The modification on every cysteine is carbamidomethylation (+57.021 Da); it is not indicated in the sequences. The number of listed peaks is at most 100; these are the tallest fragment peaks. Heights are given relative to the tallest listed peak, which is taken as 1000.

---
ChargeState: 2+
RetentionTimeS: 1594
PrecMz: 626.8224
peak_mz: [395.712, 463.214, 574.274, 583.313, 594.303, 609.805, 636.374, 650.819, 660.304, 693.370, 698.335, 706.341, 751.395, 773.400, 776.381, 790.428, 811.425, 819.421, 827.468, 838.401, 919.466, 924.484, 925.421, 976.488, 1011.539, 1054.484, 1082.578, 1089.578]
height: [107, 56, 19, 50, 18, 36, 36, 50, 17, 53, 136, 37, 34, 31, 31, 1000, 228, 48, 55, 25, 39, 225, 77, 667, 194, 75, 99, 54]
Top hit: YLGEPGGQYLR (99%)
PTMs: none | Molecular formula: C57H85N15O17 | Theoretical neutral mass: 1251.6248 Da | Precursor mass error: +4.4 ppm | Bond coverage: 5 of 10 | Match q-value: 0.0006 | Measured neutral mass: 1251.630 Da | Order not fixed by the main ion series: G6-R11
Annotated peaks: 395.71 y7²⁺, 463.21 b4, 693.37 y6, 773.40 y7-NH3, 790.43 y7, 919.47 y8, 976.49 y9, 1089.58 y10

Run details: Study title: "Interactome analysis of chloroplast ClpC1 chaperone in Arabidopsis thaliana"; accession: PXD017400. Species of origin: Arabidopsis thaliana. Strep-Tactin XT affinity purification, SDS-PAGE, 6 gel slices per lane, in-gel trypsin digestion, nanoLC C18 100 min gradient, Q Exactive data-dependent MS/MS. Recorded for this sample: material: rosette leaf, StrepTactin affinity eluate. Digestion enzyme: trypsin. MS used: Q Exactive.